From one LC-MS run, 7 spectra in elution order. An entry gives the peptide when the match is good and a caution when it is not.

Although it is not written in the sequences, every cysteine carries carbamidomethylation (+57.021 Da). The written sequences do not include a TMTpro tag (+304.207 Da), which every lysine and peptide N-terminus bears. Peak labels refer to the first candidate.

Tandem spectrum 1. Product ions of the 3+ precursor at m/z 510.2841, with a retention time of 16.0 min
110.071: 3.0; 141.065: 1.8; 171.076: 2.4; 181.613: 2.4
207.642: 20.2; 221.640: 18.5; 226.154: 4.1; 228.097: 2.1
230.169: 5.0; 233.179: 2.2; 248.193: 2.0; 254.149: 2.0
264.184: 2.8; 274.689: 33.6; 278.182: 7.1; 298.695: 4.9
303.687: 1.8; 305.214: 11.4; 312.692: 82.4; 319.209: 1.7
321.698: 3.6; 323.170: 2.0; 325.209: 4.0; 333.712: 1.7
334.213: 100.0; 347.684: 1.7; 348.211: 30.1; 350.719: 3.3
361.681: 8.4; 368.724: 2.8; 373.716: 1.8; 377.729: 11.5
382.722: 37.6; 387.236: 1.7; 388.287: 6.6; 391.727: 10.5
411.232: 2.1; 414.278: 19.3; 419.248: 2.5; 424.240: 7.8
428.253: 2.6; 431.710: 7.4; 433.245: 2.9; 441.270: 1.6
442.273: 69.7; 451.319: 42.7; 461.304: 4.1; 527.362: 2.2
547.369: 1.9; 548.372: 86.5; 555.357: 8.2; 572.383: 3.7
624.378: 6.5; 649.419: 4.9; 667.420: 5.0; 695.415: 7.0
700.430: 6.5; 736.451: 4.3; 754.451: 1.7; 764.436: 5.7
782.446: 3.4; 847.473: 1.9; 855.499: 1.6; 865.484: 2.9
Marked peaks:
451.319,y(1)+
548.372,y(2)+
274.689,y(2)++
649.419,y(3)+
736.451,y(4)+
442.273,b(1)+
221.640,b(1)++
555.357,b(2)+
278.182,b(2)++
361.681,b(3)++
624.378,b(3)-H3PO4+
312.692,b(3)-H3PO4++
695.415,b(4)-H3PO4+
348.211,b(4)-H3PO4++
782.446,b(5)-H3PO4+
391.727,b(5)-H3PO4++
431.710,b(5)-H2O++
414.278,a(1)+
527.362,a(2)+
110.071,immonium H
305.214,intact tag
Candidate sequences: {"HLS[+79.9663]ASTPK": "99%"}
Elemental formula: C52[13C]14H112N13[15N]4O21P; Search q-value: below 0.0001; Protein match: Protein capicua homolog (CIC, Q96RK0); Location: 662-669; Residues whose order the peaks leave open: none

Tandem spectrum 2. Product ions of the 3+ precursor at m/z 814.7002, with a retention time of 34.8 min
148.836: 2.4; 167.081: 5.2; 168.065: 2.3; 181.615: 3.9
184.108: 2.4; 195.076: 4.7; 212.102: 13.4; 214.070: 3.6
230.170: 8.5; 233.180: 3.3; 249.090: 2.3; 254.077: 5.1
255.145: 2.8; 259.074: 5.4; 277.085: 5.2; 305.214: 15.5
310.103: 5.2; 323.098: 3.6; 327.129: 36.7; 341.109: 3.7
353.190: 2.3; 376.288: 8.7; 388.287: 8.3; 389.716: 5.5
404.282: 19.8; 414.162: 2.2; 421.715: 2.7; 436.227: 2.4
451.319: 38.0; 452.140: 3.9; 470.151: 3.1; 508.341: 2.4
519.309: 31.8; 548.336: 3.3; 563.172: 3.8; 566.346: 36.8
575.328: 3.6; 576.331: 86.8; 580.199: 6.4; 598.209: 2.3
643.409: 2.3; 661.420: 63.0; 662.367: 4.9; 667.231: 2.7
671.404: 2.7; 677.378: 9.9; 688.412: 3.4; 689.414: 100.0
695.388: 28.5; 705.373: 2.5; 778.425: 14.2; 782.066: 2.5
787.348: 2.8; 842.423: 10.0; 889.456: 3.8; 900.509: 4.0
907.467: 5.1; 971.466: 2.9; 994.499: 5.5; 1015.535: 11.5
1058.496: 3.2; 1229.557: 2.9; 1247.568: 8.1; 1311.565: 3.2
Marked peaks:
451.319,y(1)+
566.346,y(2)+
695.388,y(3)+
842.423,y(4)+
421.715,y(4)++
971.466,y(5)+
1058.496,y(6)+
404.282,b(1)+
519.309,b(2)+
576.331,b(3)+
689.414,b(4)+
900.509,b(6)+
1015.535,b(7)+
677.378,y(3)-H2O+
778.425,y(4)-CH4SO+
389.716,y(4)-CH4SO++
907.467,y(5)-CH4SO+
994.499,y(6)-CH4SO+
671.404,b(4)-H2O+
376.288,a(1)+
548.336,a(3)+
661.420,a(4)+
184.108,int PN-CO
212.102,int PN
249.090,int EM[+15.9949]-CO
259.074,int EM[+15.9949]-H2O
277.085,int EM[+15.9949]
327.129,int PND
305.214,intact tag
Candidate sequences: {"VDGIPNDS[+79.9663]SDSEM[+15.9949]EDK": "60%", "VDGIPNDSS[+79.9663]DSEM[+15.9949]EDK": "40%"}
These differ only in where the modification sits.
Protein match: 3'-5' RNA helicase YTHDC2 (YTHDC2, Q9H6S0); Location: 1082-1097

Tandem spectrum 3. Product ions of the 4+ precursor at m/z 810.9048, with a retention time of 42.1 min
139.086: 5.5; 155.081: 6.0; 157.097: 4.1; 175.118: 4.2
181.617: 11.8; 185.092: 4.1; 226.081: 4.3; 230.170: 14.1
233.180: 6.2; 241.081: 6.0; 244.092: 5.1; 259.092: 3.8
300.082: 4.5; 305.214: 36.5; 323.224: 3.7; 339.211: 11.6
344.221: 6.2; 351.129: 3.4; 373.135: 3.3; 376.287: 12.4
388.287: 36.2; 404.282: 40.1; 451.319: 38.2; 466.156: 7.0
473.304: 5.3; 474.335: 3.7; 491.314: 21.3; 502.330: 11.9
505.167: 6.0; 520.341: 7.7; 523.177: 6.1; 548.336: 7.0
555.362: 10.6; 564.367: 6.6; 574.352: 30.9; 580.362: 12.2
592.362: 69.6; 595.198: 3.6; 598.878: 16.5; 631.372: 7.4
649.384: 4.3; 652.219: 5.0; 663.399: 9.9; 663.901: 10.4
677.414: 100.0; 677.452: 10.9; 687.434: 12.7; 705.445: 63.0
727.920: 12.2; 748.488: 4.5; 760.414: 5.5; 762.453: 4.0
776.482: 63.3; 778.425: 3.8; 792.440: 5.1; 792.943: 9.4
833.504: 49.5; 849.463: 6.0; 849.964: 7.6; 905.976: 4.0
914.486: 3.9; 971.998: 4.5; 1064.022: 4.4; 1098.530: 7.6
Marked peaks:
451.319,y(1)+
580.362,y(2)+
677.414,y(3)+
339.211,y(3)++
555.362,y(4)++
598.878,y(5)++
663.399,y(6)++
727.920,y(7)++
792.440,y(8)++
849.463,y(9)++
404.282,b(1)+
491.314,b(2)+
592.362,b(3)+
705.445,b(4)+
776.482,b(5)+
833.504,b(6)+
1064.022,y(13)-NH3++
473.304,b(2)-H2O+
574.352,b(3)-H2O+
687.434,b(4)-H2O+
376.287,a(1)+
564.367,a(3)+
677.452,a(4)+
748.488,a(5)+
155.081,int GP
226.081,int EN-H2O
241.081,int EE-H2O
244.092,int EN
259.092,int EE
373.135,int ENE
502.330,int SK-H2O
520.341,int SK
631.372,int ESK-H2O
649.384,int ESK
778.425,int EESK
305.214,intact tag
663.901,y(6)++ M+1
792.943,y(8)++ M+1
849.964,y(9)++ M+1
Candidate sequences: {"VSTLAGPS[+79.9663]SDDENEEESKPEK": "50%", "VSTLAGPSS[+79.9663]DDENEEESKPEK": "50%"}
These differ only in where the modification sits.
Protein match: E3 ubiquitin-protein ligase HECTD1 (HECTD1, Q9ULT8); Location: 624-644

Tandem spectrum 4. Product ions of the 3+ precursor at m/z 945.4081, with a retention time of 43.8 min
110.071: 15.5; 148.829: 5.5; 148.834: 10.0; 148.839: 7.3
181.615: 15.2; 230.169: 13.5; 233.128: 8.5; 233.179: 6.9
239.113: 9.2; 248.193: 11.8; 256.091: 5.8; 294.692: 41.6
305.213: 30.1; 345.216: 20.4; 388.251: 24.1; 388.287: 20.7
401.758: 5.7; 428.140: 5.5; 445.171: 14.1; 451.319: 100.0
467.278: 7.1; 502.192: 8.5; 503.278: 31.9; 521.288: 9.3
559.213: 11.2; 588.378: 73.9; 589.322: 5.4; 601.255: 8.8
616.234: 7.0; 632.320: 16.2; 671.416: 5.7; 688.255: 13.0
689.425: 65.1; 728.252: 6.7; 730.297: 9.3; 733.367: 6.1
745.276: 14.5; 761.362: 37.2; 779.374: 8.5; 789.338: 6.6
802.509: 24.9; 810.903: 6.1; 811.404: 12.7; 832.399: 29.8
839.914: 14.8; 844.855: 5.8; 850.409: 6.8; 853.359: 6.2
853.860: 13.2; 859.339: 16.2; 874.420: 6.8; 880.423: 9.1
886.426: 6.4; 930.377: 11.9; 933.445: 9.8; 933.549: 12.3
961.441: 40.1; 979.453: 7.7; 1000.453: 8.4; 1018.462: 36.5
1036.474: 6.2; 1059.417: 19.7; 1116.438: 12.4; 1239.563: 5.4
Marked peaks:
451.319,y(1)+
588.378,y(2)+
294.692,y(2)++
689.425,y(3)+
345.216,y(3)++
802.509,y(4)+
401.758,y(4)++
933.549,y(5)+
467.278,y(5)++
601.255,b(2)+
730.297,b(3)+
859.339,b(4)+
930.377,b(5)+
1059.417,b(6)+
1116.438,b(7)+
671.416,y(3)-H2O+
810.903,y(11)-H3PO4++
503.278,b(2)-H3PO4+
632.320,b(3)-H3PO4+
761.362,b(4)-H3PO4+
832.399,b(5)-H3PO4+
961.441,b(6)-H3PO4+
1018.462,b(7)-H3PO4+
239.113,int TH
110.071,immonium H
305.213,intact tag
Candidate sequences: {"T[+79.9663]DEEAEGPYS[+79.9663]DNEMLTHK": "95%", "T[+79.9663]DEEAEGPY[+79.9663]SDNEMLTHK": "5%"}
These differ only in where the modification sits.
Elemental formula: C101[13C]14H180N24[15N]4O48P2S; Protein match: Receptor expression-enhancing protein 3 (REEP3, Q6NUK4); Location: 201-218; Residues whose order the peaks leave open: T1-D2, P8-E13

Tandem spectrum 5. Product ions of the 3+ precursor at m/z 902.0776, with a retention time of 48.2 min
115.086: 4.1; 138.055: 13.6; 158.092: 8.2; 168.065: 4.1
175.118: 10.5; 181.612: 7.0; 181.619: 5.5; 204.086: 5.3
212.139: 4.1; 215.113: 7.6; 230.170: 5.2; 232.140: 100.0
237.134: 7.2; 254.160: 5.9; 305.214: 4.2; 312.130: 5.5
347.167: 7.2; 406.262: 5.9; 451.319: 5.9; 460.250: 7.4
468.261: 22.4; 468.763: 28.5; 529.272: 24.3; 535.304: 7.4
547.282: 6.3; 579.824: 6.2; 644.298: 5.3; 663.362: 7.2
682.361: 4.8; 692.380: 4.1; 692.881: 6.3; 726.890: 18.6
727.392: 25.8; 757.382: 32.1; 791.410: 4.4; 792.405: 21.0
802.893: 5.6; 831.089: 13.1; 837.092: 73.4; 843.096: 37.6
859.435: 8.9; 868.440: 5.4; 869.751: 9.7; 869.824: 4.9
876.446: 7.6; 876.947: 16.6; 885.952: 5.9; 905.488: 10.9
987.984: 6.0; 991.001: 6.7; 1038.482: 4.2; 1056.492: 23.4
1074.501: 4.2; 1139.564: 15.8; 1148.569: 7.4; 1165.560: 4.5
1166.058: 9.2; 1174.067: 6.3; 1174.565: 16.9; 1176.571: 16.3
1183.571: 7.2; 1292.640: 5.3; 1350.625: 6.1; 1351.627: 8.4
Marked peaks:
175.118,y(1)+
232.140,y(2)+
347.167,y(3)+
460.250,y(4)+
406.262,b(1)+
535.304,b(2)+
663.362,b(3)+
792.405,b(4)+
905.488,b(5)+
579.824,b(7)++
692.380,b(9)++
158.092,y(1)-NH3+
215.113,y(2)-NH3+
529.272,y(5)-H3PO4+
644.298,y(6)-H3PO4+
757.382,y(7)-H3PO4+
1056.492,y(10)-H3PO4+
726.890,b(10)-H3PO4++
876.446,b(13)-H3PO4++
305.214,intact tag
692.881,b(9)++ M+1
727.392,b(10)-H3PO4++ M+1
Candidate sequences: {"TEQELPRPQS[+79.9663]PSDLDS[+79.9663]LDGR": "99%"}
Elemental formula: C100[13C]7H177N29[15N]2O46P2; Protein match: Atrophin-1 (ATN1, P54259); Location: 92-111; Residues whose order the peaks leave open: P6-R7, P8-Q9, S10-S16

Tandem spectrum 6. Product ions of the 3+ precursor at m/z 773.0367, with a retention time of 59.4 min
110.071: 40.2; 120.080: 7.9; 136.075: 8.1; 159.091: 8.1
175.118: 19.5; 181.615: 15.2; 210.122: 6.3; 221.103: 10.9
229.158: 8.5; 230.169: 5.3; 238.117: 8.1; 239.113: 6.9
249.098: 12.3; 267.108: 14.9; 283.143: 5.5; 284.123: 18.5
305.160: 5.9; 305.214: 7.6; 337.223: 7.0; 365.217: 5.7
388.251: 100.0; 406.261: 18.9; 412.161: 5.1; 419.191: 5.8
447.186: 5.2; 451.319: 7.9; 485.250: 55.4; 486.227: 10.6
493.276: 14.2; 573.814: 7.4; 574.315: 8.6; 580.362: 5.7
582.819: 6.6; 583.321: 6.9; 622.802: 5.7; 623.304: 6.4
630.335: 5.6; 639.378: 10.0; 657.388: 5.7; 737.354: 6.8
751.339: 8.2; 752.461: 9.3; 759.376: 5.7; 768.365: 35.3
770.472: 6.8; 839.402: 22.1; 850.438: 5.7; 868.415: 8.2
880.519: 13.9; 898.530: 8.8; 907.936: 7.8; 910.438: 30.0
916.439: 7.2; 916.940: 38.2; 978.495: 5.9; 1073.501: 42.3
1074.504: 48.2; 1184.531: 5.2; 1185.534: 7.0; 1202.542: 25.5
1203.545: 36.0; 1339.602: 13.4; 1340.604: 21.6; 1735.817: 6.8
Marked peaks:
175.118,y(1)+
485.250,y(3)+
768.365,y(6)+
839.402,y(7)+
910.438,y(8)+
1073.501,y(9)+
1202.542,y(10)+
1339.602,y(11)+
916.439,y(16)++
486.227,b(1)+
737.354,b(4)+
850.438,b(5)+
978.495,b(6)+
622.802,b(8)++
305.160,y(2)-NH3+
751.339,y(6)-NH3+
1184.531,y(10)-H2O+
639.378,b(4)-H3PO4+
752.461,b(5)-H3PO4+
880.519,b(6)-H3PO4+
573.814,b(8)-H3PO4++
239.113,int HE-CO
249.098,int HE-H2O
267.108,int HE
284.123,int PAD
365.217,int PPGL
447.186,int PADY
493.276,int PPGLQ
630.335,int PPGLQH
110.071,immonium H
120.080,immonium F
136.075,immonium Y
305.214,intact tag
574.315,b(8)-H3PO4++ M+1
623.304,b(8)++ M+1
1074.504,y(9)+ M+1
1185.534,y(10)-H2O+ M+1
1203.545,y(10)+ M+1
1340.604,y(11)+ M+1
Candidate sequences: {"T[+79.9663]PPGLQHEYAAPADYFR": "99%"}
Elemental formula: C97[13C]7H151N24[15N]2O32P; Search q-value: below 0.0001; Protein match: Nucleoporin p58/p45 (NUP58, Q9BVL2); Location: 331-347; Residues whose order the peaks leave open: P2-G4, P12-D14, Y15-F16

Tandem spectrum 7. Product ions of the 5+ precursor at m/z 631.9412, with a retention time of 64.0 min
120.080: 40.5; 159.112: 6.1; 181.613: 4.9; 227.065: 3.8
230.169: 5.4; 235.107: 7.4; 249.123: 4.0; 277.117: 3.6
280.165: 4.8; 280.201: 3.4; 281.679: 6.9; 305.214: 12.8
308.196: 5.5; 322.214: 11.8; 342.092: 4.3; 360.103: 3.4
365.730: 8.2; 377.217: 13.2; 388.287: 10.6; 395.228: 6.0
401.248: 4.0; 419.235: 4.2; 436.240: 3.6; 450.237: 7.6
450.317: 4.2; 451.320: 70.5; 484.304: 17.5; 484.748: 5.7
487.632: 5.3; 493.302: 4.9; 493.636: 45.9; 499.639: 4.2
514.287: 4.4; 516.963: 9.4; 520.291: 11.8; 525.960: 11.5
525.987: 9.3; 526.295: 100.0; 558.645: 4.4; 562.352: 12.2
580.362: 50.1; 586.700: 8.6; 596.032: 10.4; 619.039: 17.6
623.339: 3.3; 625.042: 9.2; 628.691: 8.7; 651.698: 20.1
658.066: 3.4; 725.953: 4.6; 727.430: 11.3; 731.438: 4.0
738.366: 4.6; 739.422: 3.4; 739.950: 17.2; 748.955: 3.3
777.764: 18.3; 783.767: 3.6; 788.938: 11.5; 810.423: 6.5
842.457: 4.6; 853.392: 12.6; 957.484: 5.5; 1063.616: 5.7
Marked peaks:
451.320,y(1)+
580.362,y(2)+
727.430,y(3)+
842.457,y(4)+
957.484,y(5)+
450.237,b(5)++
788.938,b(9)++
526.295,b(9)+++
558.645,b(10)+++
628.691,b(12)+++
810.423,b(17)+++
562.352,y(2)-H2O+
281.679,y(2)-H2O++
322.214,b(3)-H3PO4++
365.730,b(4)-H3PO4++
401.248,b(5)-H3PO4++
484.748,b(6)-H2O++
739.950,b(9)-H3PO4++
249.123,int FE-CO
277.117,int FE
308.196,int PPL
342.092,int EDD-H2O
360.103,int EDD
395.228,int PPLS
623.339,int PPLSVE
120.080,immonium F
305.214,intact tag
Candidate sequences: {"RLS[+79.9663]SASTGKPPLSVEDDFEK": "90%", "RLSS[+79.9663]ASTGKPPLSVEDDFEK": "10%"}
These differ only in where the modification sits.
Elemental formula: C117[13C]21H227N28[15N]6O46P; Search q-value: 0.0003; Residues whose order the peaks leave open: R1-A5, S6-K9, P11-L12, S13-E15

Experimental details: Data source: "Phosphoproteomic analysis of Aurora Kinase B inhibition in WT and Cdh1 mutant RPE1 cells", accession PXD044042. Sample species: Homo sapiens. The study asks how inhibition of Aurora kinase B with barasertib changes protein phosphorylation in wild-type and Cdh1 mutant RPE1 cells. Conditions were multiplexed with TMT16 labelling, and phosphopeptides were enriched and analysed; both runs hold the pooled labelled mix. Conditions of this sample: strain: RPE1; material: cells; tmt mix: wild type and Cdh1 mutant, barasertib and untreated. Proteins were subjected to digestion with trypsin. Acquisition: HCD on Orbitrap Eclipse.